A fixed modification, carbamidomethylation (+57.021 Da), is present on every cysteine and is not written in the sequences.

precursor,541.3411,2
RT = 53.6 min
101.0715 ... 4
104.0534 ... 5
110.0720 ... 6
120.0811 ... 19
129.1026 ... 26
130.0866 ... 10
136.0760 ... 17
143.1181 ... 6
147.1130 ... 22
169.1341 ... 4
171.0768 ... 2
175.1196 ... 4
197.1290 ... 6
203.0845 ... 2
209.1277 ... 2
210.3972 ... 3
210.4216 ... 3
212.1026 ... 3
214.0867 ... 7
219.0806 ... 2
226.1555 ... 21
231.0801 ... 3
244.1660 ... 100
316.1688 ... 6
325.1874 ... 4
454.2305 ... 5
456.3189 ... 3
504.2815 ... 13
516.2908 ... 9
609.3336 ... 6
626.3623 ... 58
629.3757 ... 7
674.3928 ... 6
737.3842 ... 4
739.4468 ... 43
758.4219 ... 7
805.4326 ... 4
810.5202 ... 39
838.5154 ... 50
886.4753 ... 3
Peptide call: RGIIADIVPK
ID confidence: very likely, 90%
Modifications: none | Calculated monoisotopic mass: 1080.6655 Da | Backbone bonds with an ion: 4 of 9 | Source protein: uroporphyrinogen-III C-methyltransferase (cobA + hemD, Q180R8) | Protein positions: 352-361 | Taxon: Clostridioides difficile | Order not shown by the fragments: R1-D6
Peak annotations: 129.1026 y1-H2O, 130.0866 y1-NH3, 147.1130 y1, 169.1341 internal VP-CO, 197.1290 internal VP, 226.1555 y2-H2O, 244.1660 y2, 456.3189 y4, 609.3336 b6-NH3, 626.3623 b6, 739.4468 b7, 810.5202 a8, 838.5154 b8

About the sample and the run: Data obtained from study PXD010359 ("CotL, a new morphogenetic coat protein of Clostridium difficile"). Source organism: Clostridioides difficile 630. Experimental condition: strain: 630; material: spores; extract: total spore proteins, urea 8 M. The peptides result from digestion with trypsin. Recorded with HCD fragmentation (instrument: Q Exactive HF).